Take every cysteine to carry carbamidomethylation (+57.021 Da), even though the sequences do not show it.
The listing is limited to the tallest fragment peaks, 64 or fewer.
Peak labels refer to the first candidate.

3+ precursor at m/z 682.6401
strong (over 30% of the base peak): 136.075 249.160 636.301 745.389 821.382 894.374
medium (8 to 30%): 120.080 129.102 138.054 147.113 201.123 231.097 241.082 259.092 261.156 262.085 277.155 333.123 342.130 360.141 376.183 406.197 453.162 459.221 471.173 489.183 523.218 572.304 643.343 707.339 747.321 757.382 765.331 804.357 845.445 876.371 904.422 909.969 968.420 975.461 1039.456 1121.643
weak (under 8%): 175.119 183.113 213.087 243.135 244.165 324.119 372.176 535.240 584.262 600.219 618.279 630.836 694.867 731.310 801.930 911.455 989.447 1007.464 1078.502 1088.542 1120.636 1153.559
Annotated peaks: y1 (147.113) | y2 (261.156) | y3 (376.183) | y4 (523.218) | y5 (636.301) | y6 (707.339) | y7 (821.382) | y8 (968.420) | y9 (1039.456) | b2 (277.155) | b3 (406.197) | b4 (535.240) | b6 (765.331) | b7 (894.374) | b8 (1007.464) | b9 (1078.502) | y1-H2O (129.102) | y4-CH4SO (459.221) | y5-CH4SO (572.304) | y6-CH4SO (643.343) | y7-CH4SO (757.382) | y7-NH3 (804.357) | y8-CH4SO (904.422) | y9-CH4SO (975.461) | y10-CH4SO (1088.542) | b5-H2O (618.279) | b6-H2O (747.321) | b8-H2O (989.447) | a2 (249.160) | int ET-H2O (213.087) | int ET (231.097) | int EE-H2O (241.082) | int IE (243.135) | int EE (259.092) | int M[+15.9949]N (262.085) | int AM[+15.9949]N (333.123) | int EET-H2O (342.130) | int EET (360.141) | int IEE (372.176) | int EETE (489.183) | immonium Y (136.075)
Best hit: YIEETEELAM[+15.9949]NALM[+15.9949]DNK
Confidence: confident
Next best: none found
Mods: oxidation on M10 and oxidation on M14
Calculated mass: 2044.8969 Da
Intensity explained: 76%
Protein: ATP-dependent zinc metalloprotease FTSH 12 (KIW84_044279, A0A9D4XHG0)
Precursor neutral mass: 2044.898 Da
Residues whose order the peaks leave open: Y1-I2, T5-E6

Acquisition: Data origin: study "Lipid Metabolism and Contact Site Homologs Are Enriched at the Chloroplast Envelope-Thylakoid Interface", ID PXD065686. Sampled organism(s): Lathyrus oleraceus. Recorded for this sample: material: chloroplast membrane fraction; extract: sucrose gradient membrane fraction, in-gel tryptic digest. Proteins were digested with trypsin. Data acquired on Orbitrap Eclipse.